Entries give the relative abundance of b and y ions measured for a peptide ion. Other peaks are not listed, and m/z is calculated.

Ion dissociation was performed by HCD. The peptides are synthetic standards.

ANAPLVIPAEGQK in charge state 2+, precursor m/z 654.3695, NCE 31
147.113 <2.00> y1
186.087 <39.99> b2
257.124 <13.00> b3
275.171 <1.00> y2
332.193 <7.00> y3
354.177 <2.00> b4
461.235 <4.00> y4
467.261 <3.00> b5
526.311 <37.01> y10^2
532.273 <3.00> y5
561.830 <4.00> y11^2
566.330 <4.00> b6
629.325 <100.00> y6
679.414 <2.00> b7
742.409 <47.00> y7
841.478 <43.99> y8
954.562 <18.01> y9
1051.615 <39.99> y10
1122.652 <3.00> y11

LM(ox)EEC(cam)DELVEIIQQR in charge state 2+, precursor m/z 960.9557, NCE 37
175.119 <64.99> y1
261.127 <66.02> b2
303.178 <21.00> y2
390.169 <37.99> b3
431.236 <42.99> y3
544.320 <50.00> y4
657.404 <52.98> y5
786.447 <100.00> y6
885.515 <83.01> y7
998.599 <52.00> y8
1127.642 <48.00> y9
1242.669 <38.99> y10
1402.699 <54.00> y11
1531.742 <18.01> y12
1660.785 <33.01> y13

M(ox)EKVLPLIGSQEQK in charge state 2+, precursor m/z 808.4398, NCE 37
147.113 <25.37> y1
275.171 <7.46> y2
277.085 <23.88> b2
405.180 <22.39> b3
504.249 <37.30> b4
617.333 <8.95> b5
676.326 <47.75> y6
789.410 <16.42> y7
999.547 <100.00> y9
1112.631 <29.86> y10
1211.699 <7.46> y11

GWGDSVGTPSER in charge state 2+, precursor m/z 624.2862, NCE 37
175.119 <23.00> y1
244.108 <42.99> b2
301.130 <5.00> b3
304.162 <2.00> y2
391.194 <3.00> y3
416.156 <4.00> b4
488.246 <48.00> y4
503.188 <2.00> b5
589.294 <11.00> y5
646.315 <100.00> y6
745.384 <26.00> y7
832.416 <47.00> y8
947.443 <14.00> y9
1004.464 <58.01> y10

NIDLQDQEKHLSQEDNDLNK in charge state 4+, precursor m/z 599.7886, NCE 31
131.081 <5.48> y2^2
147.113 <73.97> y1
228.134 <52.05> b2
261.156 <67.14> y2
343.161 <27.39> b3
374.240 <43.85> y3
489.267 <16.44> y4
603.310 <56.15> y5
647.636 <17.81> y16^3
685.331 <42.46> y17^3
712.666 <15.06> b18^3
718.337 <97.27> y6
720.857 <26.03> y12^2
723.673 <100.00> y18^3
785.379 <30.13> y13^2
847.379 <45.21> y7
849.408 <17.81> y14^2
906.922 <76.71> y15^2
954.440 <20.54> b16^2
970.951 <27.39> y16^2
975.438 <17.81> y8
1011.954 <19.18> b17^2
1062.470 <49.32> y9
1175.554 <24.66> y10

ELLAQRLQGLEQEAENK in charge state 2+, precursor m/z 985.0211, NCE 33
147.113 <25.00> y1
243.134 <39.99> b2
261.156 <100.00> y2
356.218 <15.00> b3
390.198 <27.00> y3
427.255 <5.00> b4
461.235 <52.98> y4
505.293 <4.00> b9^2
555.314 <1.00> b5
561.835 <3.00> b10^2
590.278 <22.00> y5
626.356 <3.00> b11^2
690.386 <7.00> b12^2
711.415 <27.00> b6
718.337 <20.00> y6
754.907 <10.00> b13^2
771.897 <3.00> y13^2
790.426 <2.00> b14^2
807.416 <10.00> y14^2
824.499 <21.00> b7
847.379 <20.00> y7
863.958 <14.00> y15^2
911.968 <2.00> b16^2
920.500 <13.00> y16^2
952.557 <70.02> b8
960.463 <6.00> y8
1009.579 <18.99> b9
1017.485 <27.00> y9
1122.663 <43.99> b10
1145.543 <5.00> y10
1251.706 <56.98> b11
1258.627 <7.00> y11
1379.764 <24.00> b12
1414.729 <3.00> y12
1508.807 <35.01> b13
1542.787 <3.00> y13
1579.844 <18.01> b14
1613.824 <4.00> y14
1708.886 <18.99> b15
1822.929 <2.00> b16

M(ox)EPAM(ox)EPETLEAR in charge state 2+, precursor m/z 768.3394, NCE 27
246.156 <4.00> y2
277.085 <10.00> b2
374.138 <1.00> b3
375.199 <2.00> y3
445.175 <8.00> b4
488.283 <1.00> y4
546.255 <2.00> y9^2
581.774 <1.00> y10^2
589.330 <2.00> y5
592.211 <3.00> b5
630.300 <100.00> y11^2
721.253 <4.00> b6
815.426 <21.00> y7
944.468 <8.00> y8
1091.504 <5.00> y9
1162.541 <2.00> y10
1259.594 <15.00> y11

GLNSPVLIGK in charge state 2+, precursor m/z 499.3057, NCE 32
147.113 <11.00> y1
171.113 <56.01> b2
204.134 <60.01> y2
285.156 <14.00> b3
313.715 <18.01> y6^2
317.218 <40.99> y3
357.231 <3.00> y7^2
372.188 <9.00> b4
430.302 <33.01> y4
529.371 <10.00> y5
626.424 <100.00> y6
681.393 <4.00> b7
713.456 <52.00> y7
794.477 <2.00> b8
827.499 <79.98> y8

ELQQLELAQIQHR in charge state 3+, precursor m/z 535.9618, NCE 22
243.134 <9.00> b2
312.178 <2.00> y2
341.193 <2.00> y5^2
371.193 <2.00> b3
376.712 <9.00> y6^2
433.254 <13.00> y7^2
440.236 <3.00> y3
497.775 <52.00> y8^2
499.251 <2.00> b4
553.320 <3.00> y4
554.317 <75.98> y9^2
612.335 <2.00> b5
618.346 <100.00> y10^2
681.379 <3.00> y5
682.376 <64.01> y11^2
738.918 <2.00> y12^2
752.416 <2.00> y6
994.543 <2.00> y8